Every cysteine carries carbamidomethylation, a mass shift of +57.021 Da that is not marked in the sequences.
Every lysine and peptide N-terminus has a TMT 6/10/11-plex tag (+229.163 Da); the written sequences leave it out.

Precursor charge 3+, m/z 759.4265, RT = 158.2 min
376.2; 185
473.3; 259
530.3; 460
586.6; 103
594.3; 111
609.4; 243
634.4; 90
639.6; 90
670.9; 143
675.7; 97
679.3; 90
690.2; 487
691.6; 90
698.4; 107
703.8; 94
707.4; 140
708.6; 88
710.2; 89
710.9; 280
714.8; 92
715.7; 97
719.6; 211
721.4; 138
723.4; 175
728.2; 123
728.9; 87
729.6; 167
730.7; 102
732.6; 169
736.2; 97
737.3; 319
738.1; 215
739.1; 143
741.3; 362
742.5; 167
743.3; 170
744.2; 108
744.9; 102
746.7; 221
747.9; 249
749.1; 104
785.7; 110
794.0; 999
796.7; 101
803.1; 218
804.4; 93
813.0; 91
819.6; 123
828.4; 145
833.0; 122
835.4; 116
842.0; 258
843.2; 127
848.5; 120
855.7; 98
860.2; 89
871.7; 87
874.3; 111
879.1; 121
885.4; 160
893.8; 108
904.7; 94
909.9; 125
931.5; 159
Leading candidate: LAAMLNFNLQQLCGPK
Confidence in the match: very high, 99%
Modified residues: only the fixed ones | Theoretical neutral mass: 2275.2587 Da | Backbone bonds with an ion: 7 of 15 | Source protein: Ubiquitin conjugation factor E4 B (UBE4B, O95155) | Species: Homo sapiens | Neutral mass: 2275.258 Da | Order taken from the database: L1-L9
Labelled peaks:
m/z 376.2: y1
m/z 473.3: y2
m/z 530.3: y3
m/z 609.4: b9++
m/z 690.2: y4
m/z 737.3: b11++
m/z 794.0: b12++
m/z 931.5: y6

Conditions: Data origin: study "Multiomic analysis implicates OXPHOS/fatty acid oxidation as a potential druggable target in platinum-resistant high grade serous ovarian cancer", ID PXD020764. Sample source (organism): Homo sapiens. Paired high grade serous ovarian cancer cell lines taken from three patients before and after acquiring platinum resistance were treated with carboplatin (8 and 24 hours) or vehicle, in biological triplicate, and profiled by multiomics to find pathways linked to resistance. These runs are the acetylome of the cell lines, multiplexed as six TMT-10plex groups, each with a pooled bridge channel. Recorded for this sample: material: cells; health: high grade serous ovarian cancer; extract: acetyl-lysine peptide enrichment (acetylome); multiplexed conditions: cell line pairs (platinum-sensitive and resistant), carboplatin 8 h, 24 h or vehicle, plus bridge channel. The peptides come from proteins digested with trypsin. MS/MS on Orbitrap Fusion, fragmentation by CID. Expect fragment mass errors of up to 0.5 m/z.